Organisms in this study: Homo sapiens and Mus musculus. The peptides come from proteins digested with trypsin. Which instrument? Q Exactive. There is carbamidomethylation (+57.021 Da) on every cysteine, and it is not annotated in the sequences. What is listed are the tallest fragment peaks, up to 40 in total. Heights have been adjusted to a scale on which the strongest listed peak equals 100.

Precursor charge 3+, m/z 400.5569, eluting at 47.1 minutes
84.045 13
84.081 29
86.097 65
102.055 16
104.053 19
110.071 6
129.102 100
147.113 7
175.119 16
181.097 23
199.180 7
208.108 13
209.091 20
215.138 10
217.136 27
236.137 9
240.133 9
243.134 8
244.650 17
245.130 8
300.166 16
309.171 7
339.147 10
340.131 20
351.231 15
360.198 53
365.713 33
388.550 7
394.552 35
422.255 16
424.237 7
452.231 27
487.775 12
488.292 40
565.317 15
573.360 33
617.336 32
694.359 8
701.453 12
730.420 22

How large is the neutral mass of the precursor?
Neutral mass: 1198.649 Da; formula: (m/z − 1.00728) × 3.

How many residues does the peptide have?
Residue count: 10.

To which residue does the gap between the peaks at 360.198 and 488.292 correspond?
They sit 128.094 apart, and that matches lysine (K) (residue mass 128.095).

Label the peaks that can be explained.
immonium L/I at 86.097, y3 at 360.198, y4 at 488.292, precursor-H2O 3+ at 394.552, y6 2+ at 365.713, y5 at 617.336, immonium K-NH3 at 84.081, int MI-CO at 217.136, b4-H2O at 452.231, y6 at 730.420, b3-NH3 at 340.131, b2-NH3 at 209.091, immonium M at 104.053, y4 2+ at 244.650, immonium E at 102.055, y1 at 175.119, y5-H2O 2+ at 300.166, y7 2+ at 422.255, b5-H2O at 565.317, b2-H2O at 208.108, immonium E-H2O at 84.045, y8 2+ at 487.775, b3-H2O at 339.147, int LE-CO at 215.138, y4-NH3 2+ at 236.137, int LE at 243.134, int MI at 245.130, b6-H2O at 694.359, y5 2+ at 309.171

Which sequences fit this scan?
{"QPMILEKGQR": "99%"}

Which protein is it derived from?
Elongation factor Tu, mitochondrial (TUFM, P49411, Homo sapiens), residues 415 to 424 (other genes whose proteins hold it: 1).

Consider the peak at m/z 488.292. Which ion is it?
The m/z 488.292 peak is y4, meaning the last 4 residues (KGQR), charge 1+.

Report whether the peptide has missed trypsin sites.
After K7; 1 in total.

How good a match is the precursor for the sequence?
By calculation the m/z is 400.5570, which means an error of -0.3 ppm.